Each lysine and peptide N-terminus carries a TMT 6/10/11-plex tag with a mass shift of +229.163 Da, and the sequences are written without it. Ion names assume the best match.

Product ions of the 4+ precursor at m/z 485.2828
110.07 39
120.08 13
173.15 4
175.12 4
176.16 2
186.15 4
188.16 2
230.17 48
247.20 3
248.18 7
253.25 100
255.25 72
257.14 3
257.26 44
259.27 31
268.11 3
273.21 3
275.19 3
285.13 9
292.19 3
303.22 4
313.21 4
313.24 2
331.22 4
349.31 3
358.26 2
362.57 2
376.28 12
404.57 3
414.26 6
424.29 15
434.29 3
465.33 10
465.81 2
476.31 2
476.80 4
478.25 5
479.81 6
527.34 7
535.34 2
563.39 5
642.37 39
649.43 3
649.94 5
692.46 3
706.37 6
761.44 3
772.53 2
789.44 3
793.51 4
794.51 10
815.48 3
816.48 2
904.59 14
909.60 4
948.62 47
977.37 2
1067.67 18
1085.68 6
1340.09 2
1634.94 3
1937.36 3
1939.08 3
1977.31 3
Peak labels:
110.07 → imm. H
120.08 → imm. F
230.17 → tag ion
358.26 → y1-H2O
362.57 → y5^3
376.28 → y1
414.26 → b2-CH4SO
424.29 → y3^2
465.81 → y4-H2O^2
478.25 → b2
527.34 → b3-CH4SO
642.37 → b4-CH4SO
706.37 → b4
789.44 → b5-CH4SO
948.62 → y4
1067.67 → y5-H2O
1085.68 → y5
Proposed sequence: M[Oxidation]TLDFHTNKK
Certainty: high
Formula: C78[13C]12H147N18[15N]3O23S; Calculated mass: 1937.1013 Da; Error: +0.4 ppm; Share of listed intensity explained: 39%; Bond coverage: 6 of 9; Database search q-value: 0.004; Precursor neutral mass: 1937.102 Da

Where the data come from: Sampled organism(s): Lathyrus oleraceus subsp. oleraceus. Recorded for this sample: material: seed protein isolate. Proteins were subjected to digestion with trypsin. The instrument used was Q Exactive.